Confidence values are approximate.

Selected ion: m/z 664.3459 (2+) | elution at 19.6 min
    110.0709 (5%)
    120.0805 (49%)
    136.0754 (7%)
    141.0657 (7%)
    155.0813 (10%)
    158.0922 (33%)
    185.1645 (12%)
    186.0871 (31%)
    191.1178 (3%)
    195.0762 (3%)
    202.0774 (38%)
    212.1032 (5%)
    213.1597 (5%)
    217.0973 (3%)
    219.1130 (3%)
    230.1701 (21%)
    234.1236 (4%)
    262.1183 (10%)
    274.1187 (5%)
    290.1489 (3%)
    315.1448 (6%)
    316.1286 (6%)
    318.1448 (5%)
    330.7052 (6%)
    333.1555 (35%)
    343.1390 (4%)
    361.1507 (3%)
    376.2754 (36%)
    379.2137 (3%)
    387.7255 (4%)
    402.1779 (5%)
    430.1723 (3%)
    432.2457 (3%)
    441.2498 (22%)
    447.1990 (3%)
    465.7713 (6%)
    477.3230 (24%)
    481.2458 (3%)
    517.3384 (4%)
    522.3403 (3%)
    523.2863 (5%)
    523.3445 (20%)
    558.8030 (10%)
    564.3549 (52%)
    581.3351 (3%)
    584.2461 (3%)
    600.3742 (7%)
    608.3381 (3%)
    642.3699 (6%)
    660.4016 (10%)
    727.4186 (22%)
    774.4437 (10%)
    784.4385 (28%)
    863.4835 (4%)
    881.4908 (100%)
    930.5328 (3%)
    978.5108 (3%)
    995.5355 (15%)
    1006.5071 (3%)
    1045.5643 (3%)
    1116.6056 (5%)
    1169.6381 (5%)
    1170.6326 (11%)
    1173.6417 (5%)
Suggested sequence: NAFNPGYSTK(tmt)
Reliability: secure
Theoretical neutral mass: 1326.6771 Da
Precursor error: +0.1 ppm
Bond coverage: 8 of 9
Residues whose order the peaks leave open: N1-A2
Interpreted peaks: 120.0805 -> immonium F | 136.0754 -> immonium Y | 155.0813 -> int(PG) | 158.0922 -> a2 | 186.0871 -> b2 | 191.1178 -> int(AF-CO) | 212.1032 -> int(NP) | 219.1130 -> int(AF) | 230.1701 -> intact tag | 234.1236 -> int(FN-CO) | 262.1183 -> int(FN) | 315.1448 -> b3-H2O | 316.1286 -> b3-NH3 | 318.1448 -> int(PGY) | 333.1555 -> b3 | 376.2754 -> y1 | 430.1723 -> b4-NH3 | 432.2457 -> y6-H2O^2 | 441.2498 -> y6^2 | 447.1990 -> b4 | 477.3230 -> y2 | 564.3549 -> y3 | 584.2461 -> b6-NH3 | 727.4186 -> y4 | 784.4385 -> y5 | 863.4835 -> y6-H2O | 881.4908 -> y6 | 978.5108 -> y7-NH3 | 995.5355 -> y7

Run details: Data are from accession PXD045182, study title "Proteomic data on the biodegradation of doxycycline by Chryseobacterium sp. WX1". Sampled organism(s): Chryseobacterium sp. P567. Recorded for this sample: strain: WX1; material: cells; time: 24 h; medium: doxycycline degradation medium. Protease used: trypsin. Recorded with HCD fragmentation (instrument: Orbitrap Exploris 480).